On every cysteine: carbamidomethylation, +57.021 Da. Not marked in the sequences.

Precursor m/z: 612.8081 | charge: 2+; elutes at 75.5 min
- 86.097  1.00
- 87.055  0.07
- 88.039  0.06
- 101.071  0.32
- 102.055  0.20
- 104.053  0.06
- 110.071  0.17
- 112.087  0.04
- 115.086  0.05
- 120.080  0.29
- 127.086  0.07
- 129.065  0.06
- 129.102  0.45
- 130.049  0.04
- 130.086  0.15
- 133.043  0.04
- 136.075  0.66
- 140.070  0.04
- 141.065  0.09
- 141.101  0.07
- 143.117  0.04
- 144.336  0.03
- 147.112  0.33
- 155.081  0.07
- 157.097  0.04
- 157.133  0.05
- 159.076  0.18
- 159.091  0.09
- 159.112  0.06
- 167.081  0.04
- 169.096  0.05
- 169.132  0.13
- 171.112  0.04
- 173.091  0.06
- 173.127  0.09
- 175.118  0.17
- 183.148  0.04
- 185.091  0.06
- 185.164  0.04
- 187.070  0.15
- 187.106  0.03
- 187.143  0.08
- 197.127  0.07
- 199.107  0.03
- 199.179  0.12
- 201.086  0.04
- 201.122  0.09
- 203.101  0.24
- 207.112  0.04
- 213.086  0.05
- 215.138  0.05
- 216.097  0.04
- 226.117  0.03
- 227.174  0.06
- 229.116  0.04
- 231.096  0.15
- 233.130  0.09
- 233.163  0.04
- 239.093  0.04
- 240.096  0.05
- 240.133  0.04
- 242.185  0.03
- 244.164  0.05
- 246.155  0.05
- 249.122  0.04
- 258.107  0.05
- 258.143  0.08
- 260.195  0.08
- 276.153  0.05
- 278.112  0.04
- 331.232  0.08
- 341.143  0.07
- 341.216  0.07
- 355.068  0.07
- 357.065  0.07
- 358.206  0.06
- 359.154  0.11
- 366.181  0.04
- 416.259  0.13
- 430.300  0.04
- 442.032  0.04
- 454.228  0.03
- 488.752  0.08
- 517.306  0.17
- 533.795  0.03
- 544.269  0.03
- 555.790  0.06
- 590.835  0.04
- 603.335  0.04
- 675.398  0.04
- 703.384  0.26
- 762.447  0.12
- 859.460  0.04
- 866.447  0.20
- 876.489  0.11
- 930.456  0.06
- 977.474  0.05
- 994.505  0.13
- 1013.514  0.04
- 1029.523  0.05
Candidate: TEQYWTGLAR 90%
PTMs: none | Formula: C55H81N15O17 | Calculated mass: 1223.5935 Da | Error: +6.7 ppm | Explained intensity: 42% | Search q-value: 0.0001 | From protein: Kelch domain containing 4 (KLHDC4, A0A671UUZ0) | Taxon: Sparus aurata
Assigned peaks:
ion	m/z
L/I immonium	86.097
Q immonium	101.071
E immonium	102.055
R-NH3 immonium	112.087
Y immonium	136.075
W immonium	159.091
y1	175.118
a2	203.101
b2-H2O	213.086
b2	231.096
y2	246.155
b3-H2O	341.143
b3	359.154
y4	416.259
y8-H2O++	488.752
y5	517.306
y6	703.384
y7	866.447
y8-NH3	977.474
y8	994.505

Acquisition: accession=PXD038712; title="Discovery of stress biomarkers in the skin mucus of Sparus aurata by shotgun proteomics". The specimen is from Sparus aurata. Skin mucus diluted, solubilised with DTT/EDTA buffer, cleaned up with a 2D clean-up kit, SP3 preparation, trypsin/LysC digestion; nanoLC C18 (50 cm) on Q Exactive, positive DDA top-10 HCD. Recorded for this sample: material: skin mucus; treatment: hypoxia. The peptides result from digestion with trypsin. Source instrument: Q Exactive.